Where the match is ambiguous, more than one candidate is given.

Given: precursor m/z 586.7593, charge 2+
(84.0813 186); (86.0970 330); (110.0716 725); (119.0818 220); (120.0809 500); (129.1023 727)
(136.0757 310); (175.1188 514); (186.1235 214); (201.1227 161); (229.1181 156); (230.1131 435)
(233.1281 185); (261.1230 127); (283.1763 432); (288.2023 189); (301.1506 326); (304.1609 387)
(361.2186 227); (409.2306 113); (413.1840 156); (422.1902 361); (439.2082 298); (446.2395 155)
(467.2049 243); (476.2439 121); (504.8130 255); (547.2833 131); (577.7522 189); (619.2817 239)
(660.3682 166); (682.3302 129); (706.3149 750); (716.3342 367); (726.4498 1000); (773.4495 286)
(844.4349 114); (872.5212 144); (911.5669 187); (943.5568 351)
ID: (pyro)-QAFHSWEER
Probability: 0.99
Lower-ranked matches: none in contention
PTMs: cyclisation to pyroglutamate on the N-terminus | Theoretical neutral mass: 1171.5047 Da | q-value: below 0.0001 | Taxon: Paracoccus denitrificans | Observed mass: 1171.504 Da | Residues the ladder does not order: Q1-F3, W6-E7
Peak labels:
  175.1188 y1
  304.1609 y2
  619.2817 y4
  706.3149 y5
  422.1902 y6++
  467.2049 b4
  413.1840 y6-H2O++
  439.2082 a4
  577.7522 precursor-H2O++
  110.0716 imm. H
  120.0809 imm. F

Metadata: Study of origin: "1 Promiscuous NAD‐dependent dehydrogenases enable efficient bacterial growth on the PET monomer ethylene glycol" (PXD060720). Taxon: Paracoccus denitrificans SD1. Experimental condition: material: cells. Protein cleavage by trypsin. MS/MS on Orbitrap Exploris 480, fragmentation by HCD.